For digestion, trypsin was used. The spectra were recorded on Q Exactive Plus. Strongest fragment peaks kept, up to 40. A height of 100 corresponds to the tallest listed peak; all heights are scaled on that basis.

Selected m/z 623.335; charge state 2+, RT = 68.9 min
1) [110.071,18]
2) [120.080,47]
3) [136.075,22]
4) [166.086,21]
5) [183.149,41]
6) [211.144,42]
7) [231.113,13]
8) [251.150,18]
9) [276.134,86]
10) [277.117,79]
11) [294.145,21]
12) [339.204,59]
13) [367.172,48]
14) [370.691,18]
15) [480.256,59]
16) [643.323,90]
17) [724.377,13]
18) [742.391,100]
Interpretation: TQHIYVPLQF
How sure: 0.99
Modified residues: none
Calculated mass: 1244.6554 Da
Share of listed intensity explained: 96%
Cleavages seen: 6 of 9
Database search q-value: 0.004
Termini: one end was not made by the enzyme
Stretches of unproven order: T1-H3, P7-L8
Labelled peaks: 110.071 -> Imm-H; 120.080 -> Imm-F; 136.075 -> Imm-Y; 166.086 -> y(1); 183.149 -> internal-PL-28; 211.144 -> internal-PL; 251.150 -> internal-HI; 276.134 -> y(2)-18; 277.117 -> y(2)-17; 294.145 -> y(2); 339.204 -> internal-PLQ; 367.172 -> b(3); 480.256 -> b(4); 643.323 -> b(5); 724.377 -> b(6)-18; 742.391 -> b(6)